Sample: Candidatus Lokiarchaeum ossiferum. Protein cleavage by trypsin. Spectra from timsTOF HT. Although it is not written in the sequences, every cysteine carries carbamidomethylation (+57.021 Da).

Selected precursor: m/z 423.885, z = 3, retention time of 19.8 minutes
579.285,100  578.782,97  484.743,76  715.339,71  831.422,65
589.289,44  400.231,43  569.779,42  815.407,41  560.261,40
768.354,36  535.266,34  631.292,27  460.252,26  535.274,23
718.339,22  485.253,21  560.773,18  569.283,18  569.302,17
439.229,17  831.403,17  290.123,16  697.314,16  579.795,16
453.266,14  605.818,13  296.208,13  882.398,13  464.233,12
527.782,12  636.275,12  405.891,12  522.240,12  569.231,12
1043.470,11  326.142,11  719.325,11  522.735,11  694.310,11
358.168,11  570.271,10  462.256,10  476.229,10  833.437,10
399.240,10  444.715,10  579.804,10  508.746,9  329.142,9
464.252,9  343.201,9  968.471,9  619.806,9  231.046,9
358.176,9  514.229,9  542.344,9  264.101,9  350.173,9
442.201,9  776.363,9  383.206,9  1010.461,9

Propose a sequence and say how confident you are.
LSTHLEEANQK (firm, 99%)

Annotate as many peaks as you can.
579.285 → y10++ isotope
578.782 → y10++
484.743 → y8++
831.422 → y7+
589.289 → y5+
569.779 → y10-H2O++
535.266 → y9++
460.252 → y4+
718.339 → y6+
439.229 → b4+
570.271 → y10-NH3++
476.229 → y8-NH3++
968.471 → y8+